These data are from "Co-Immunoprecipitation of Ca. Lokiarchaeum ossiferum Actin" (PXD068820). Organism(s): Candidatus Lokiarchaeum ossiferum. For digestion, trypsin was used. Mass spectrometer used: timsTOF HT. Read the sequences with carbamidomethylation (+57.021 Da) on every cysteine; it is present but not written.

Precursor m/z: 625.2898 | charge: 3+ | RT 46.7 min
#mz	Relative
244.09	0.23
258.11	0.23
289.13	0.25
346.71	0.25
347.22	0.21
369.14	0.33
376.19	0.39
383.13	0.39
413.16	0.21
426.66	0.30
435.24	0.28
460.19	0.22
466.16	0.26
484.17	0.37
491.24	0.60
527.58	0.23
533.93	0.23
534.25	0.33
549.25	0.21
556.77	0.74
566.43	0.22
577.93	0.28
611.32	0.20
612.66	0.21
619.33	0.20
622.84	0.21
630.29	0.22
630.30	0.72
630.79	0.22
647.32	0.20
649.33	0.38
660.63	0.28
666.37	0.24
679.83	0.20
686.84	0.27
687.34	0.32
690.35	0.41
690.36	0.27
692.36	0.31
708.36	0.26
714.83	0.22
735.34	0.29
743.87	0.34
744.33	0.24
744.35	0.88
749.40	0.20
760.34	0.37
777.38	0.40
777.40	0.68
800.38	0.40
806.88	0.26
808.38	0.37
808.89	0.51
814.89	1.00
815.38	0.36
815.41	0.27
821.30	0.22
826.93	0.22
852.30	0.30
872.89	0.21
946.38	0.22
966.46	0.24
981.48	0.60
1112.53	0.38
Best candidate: EEQDLFMGFQDVCKK (almost certain, 99%)
Mass error: +4.8 ppm
Cleavages seen: 9 of 14
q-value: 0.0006
Source protein: Crotonobetainyl-CoA reductase (NEF87_001191, A0ABY6HN16)
Position in protein: 51-65
Species: Candidatus Lokiarchaeum
Identified fragments:
b3-H2O: 369.14
y3: 435.24
b4-H2O: 484.17
y8²⁺: 491.24
y9²⁺: 556.77
y10²⁺: 630.30
y5: 649.33
y11²⁺: 686.84
y11²⁺ isotope: 687.34
y12-H2O²⁺: 735.34
b6-H2O: 744.33
y12²⁺: 744.35
y6: 777.40
y13²⁺: 808.38
y8: 981.48
y9: 1112.53